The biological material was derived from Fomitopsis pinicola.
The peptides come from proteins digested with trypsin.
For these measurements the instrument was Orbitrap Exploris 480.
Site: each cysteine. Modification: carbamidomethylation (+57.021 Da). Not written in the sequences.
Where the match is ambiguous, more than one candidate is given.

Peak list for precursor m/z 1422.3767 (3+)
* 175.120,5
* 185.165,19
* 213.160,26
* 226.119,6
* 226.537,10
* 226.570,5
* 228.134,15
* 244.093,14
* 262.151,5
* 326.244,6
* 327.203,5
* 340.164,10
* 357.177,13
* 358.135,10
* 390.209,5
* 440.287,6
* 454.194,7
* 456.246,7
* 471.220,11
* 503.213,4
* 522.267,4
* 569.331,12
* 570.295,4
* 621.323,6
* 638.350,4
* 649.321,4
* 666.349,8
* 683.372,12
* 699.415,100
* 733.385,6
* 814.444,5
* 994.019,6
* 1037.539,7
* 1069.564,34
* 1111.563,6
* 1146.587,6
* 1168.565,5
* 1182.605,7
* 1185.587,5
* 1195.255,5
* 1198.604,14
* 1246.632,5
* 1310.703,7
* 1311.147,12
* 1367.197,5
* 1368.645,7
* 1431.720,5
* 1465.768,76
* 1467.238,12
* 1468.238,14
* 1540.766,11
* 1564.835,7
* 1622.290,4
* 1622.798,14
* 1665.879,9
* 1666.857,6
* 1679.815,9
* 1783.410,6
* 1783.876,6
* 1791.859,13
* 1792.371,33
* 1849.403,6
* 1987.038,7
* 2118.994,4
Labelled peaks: {"y1": 175.120, "a2": 185.165, "b2": 213.160, "int(PQ)": 226.119, "int(LN)": 228.134, "int(NE)": 244.093, "y2": 262.151, "b3": 326.244, "int(VLN)": 327.203, "int(NPQ)": 340.164, "int(LNE)": 357.177, "int(NEN)": 358.135, "y3": 390.209, "b4": 440.287, "int(VLNE)": 456.246, "int(LNEN)": 471.220, "int(PSHTV)": 522.267, "b5": 569.331, "b6-NH3": 666.349, "b6": 683.372, "y6": 699.415, "y14²⁺": 733.385, "y7": 814.444, "y19²⁺": 994.019, "y20²⁺": 1037.539, "y10": 1069.564, "y22²⁺": 1146.587, "b10-NH3": 1168.565, "b10": 1185.587, "y11": 1198.604, "y26²⁺": 1367.197, "y27²⁺": 1431.720, "y14": 1465.768, "y28²⁺": 1467.238, "y29²⁺": 1540.766, "y15": 1564.835, "y30²⁺": 1622.290, "y30²⁺ M+1": 1622.798, "y16": 1665.879, "b33²⁺": 1783.876, "y19": 1987.038}
Leading candidate: LVLNENPQNYFAEIEQAAFSPSHTVPGIEPSADPVLQSR
Conf.: high, 99%
Chemical formula: C190H290N50O62
Calculated mass: 4264.1077 Da
Mass error: +0.1 ppm
Matched intensity: 75%
Observed mass: 4264.108 Da